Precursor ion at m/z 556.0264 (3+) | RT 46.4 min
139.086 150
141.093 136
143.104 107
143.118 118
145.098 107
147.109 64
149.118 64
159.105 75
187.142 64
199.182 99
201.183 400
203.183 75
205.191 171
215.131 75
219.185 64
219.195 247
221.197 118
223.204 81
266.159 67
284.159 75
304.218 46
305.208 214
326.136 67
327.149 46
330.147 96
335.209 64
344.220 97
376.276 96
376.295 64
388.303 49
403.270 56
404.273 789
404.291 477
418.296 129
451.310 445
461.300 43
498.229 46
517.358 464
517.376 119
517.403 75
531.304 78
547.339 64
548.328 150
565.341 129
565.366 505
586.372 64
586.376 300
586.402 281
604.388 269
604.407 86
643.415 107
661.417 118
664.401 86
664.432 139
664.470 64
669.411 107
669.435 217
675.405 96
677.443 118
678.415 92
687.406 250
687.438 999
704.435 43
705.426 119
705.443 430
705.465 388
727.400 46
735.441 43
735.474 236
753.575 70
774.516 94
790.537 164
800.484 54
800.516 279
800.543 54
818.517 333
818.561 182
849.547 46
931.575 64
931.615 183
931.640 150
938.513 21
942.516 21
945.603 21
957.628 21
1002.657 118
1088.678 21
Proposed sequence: [+304.2054]-VLSTLLAVNK[+304.2054]
Confidence in the match: almost certain, 99%
Monoisotopic mass: 1665.0650 Da
Share of listed intensity explained: 44%
Bond coverage: 9 of 9
Taxon: Felis catus
Neutral mass: 1665.057 Da
Ion assignments:
687.438	b4-H2O+
404.273	b1+
565.366	y2+
517.358	b2+
451.310	y1+
705.443	b4+
818.517	b5+
586.376	b3-H2O+
800.516	b5-H2O+
604.388	b3+
735.474	y4+
931.615	b6+
790.537	a5+
548.328	y2-NH3+
664.432	y3+
677.443	a4+
1002.657	b7+

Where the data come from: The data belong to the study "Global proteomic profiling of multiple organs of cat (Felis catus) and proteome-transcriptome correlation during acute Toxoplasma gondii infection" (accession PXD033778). Sample source (organism): Felis catus. Recorded for this sample: time: 7 days post-infection. The digesting enzyme was trypsin. Data were collected on TripleTOF 5600.